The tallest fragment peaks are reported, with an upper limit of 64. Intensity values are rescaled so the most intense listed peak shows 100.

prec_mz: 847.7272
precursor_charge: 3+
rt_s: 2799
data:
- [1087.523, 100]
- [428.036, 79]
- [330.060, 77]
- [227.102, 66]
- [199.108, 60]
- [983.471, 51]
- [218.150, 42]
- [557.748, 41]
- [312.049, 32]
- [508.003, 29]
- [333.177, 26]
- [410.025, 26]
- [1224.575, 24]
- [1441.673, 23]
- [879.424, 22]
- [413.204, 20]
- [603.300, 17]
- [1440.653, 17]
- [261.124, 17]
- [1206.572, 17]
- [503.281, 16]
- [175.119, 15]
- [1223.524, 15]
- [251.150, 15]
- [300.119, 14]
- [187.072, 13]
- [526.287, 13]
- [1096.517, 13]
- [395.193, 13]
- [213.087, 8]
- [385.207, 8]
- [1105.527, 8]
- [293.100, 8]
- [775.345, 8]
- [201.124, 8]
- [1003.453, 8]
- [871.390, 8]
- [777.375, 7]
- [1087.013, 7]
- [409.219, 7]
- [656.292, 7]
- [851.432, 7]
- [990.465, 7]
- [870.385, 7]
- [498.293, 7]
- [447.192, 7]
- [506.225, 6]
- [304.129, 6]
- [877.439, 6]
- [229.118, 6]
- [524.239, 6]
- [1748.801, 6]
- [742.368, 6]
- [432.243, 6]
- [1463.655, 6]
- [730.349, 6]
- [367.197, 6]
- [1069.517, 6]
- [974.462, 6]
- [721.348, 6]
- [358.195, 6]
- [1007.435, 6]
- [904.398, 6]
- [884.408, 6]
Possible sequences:
  ADYPEPDSLISEHPTEQEAVDAK | 99%
Mods: none; Formula: C109H165N27O43; Bond coverage: 14 of 22
Fragment matches: 218.150 -> y2 +AK, 333.177 -> y3 +D, 432.243 -> y4 +V, 503.281 -> y5 +A, 990.465 -> y9, 1087.523 -> y10 +P, 1224.575 -> y11 +H, 1440.653 -> y13 +SE, 777.375 -> y14++ +I, 877.439 -> y16++ +SL, 983.471 -> y18++ +PD, 1096.517 -> y20++ +PE, 187.072 -> b2 +AD, 447.192 -> b4 +YP, 201.124 -> y2-NH3, 742.368 -> y7-H2O, 1069.517 -> y10-H2O, 1206.572 -> y11-H2O, 974.462 -> y18-H2O++, 300.119 -> PDS internal, 413.204 -> PDSL internal, 526.287 -> PDSLI internal, 656.292 -> PTEQEA internal

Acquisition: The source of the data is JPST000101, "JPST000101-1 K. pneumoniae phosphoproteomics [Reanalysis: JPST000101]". Organism: Klebsiella pneumoniae. Experimental condition: extract: phosphopeptide enrichment. Proteins were subjected to digestion with trypsin. MS/MS acquired on TripleTOF 5600.